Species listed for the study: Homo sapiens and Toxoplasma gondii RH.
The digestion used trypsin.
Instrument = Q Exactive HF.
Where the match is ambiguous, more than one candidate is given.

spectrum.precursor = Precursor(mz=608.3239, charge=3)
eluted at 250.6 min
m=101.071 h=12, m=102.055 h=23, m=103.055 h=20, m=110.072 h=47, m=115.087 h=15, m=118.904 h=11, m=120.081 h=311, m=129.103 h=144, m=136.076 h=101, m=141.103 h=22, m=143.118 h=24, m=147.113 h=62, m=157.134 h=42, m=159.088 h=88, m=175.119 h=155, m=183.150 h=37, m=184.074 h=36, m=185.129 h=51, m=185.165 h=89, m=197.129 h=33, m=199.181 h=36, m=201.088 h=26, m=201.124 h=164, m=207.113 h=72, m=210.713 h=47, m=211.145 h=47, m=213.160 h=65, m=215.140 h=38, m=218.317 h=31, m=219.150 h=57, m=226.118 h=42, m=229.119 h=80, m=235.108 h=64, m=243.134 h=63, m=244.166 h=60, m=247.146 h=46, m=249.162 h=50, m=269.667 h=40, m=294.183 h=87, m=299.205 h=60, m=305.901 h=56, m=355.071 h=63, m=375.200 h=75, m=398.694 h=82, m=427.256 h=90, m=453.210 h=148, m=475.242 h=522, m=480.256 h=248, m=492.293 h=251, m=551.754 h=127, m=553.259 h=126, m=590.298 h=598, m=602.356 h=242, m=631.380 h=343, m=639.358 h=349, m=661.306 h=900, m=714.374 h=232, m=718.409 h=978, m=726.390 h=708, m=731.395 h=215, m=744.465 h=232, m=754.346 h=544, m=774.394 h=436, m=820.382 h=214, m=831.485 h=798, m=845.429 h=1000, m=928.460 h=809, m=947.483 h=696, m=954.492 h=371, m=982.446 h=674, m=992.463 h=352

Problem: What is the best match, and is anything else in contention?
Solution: KYALELIM(+15.99)AIADHYR (99%)

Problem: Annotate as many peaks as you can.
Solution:
102.055 → immonium E
110.072 → immonium H
136.076 → immonium Y
175.119 → y1
427.256 → int. ALEL
475.242 → y3
661.306 → y5
718.409 → b6
774.394 → y6
845.429 → y7
928.460 → y8-CH4SO
992.463 → y8

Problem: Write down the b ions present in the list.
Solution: b6.

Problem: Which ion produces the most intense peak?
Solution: The peak at m/z 845.429 comes from y7, that is, the last 7 residues (AIADHYR), charge 1+.

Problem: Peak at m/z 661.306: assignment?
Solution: m/z: 661.306 | Ion: y5 | Description: the last 5 residues (ADHYR), charge 1+

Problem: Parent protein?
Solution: Serine/threonine-protein phosphatase (TGRH88_064690, A0A7J6JWH4, Toxoplasma gondii), residues 240 to 254.